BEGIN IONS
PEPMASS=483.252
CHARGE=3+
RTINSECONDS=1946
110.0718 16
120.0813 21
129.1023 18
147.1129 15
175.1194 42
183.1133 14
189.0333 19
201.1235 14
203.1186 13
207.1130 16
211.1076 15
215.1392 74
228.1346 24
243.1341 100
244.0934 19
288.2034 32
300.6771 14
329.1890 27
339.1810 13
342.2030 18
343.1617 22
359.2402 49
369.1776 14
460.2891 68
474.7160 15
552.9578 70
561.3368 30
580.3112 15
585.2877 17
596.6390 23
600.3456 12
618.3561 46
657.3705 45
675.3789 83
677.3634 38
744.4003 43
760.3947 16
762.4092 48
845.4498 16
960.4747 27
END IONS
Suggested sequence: IEVQDTSGGTTALR [99%]
Molecular formula: C59H102N18O24 | Monoisotopic mass: 1446.7314 Da | Share of listed intensity explained: 70% | Bond coverage: 11 of 13 | Organism: Homo sapiens
Fragment matches: {"175.1194": "y1 +R", "288.2034": "y2 +L", "359.2402": "y3 +A", "460.2891": "y4 +T", "561.3368": "y5 +T", "618.3561": "y6 +G", "675.3789": "y7 +G", "762.4092": "y8 +S", "243.1341": "b2 +IE", "342.2030": "b3 +V", "585.2877": "b5 +QD", "600.3456": "y6-H2O", "300.6771": "y6-H2O²⁺", "657.3705": "y7-H2O", "329.1890": "y7-H2O²⁺", "744.4003": "y8-H2O", "845.4498": "y9-H2O", "960.4747": "y10-H2O", "215.1392": "a2", "228.1346": "int(VQ)", "244.0934": "int(QD)", "343.1617": "int(VQD)"}

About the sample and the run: Biological source: Homo sapiens. The proteins had been digested by trypsin. Precursors were fragmented using HCD.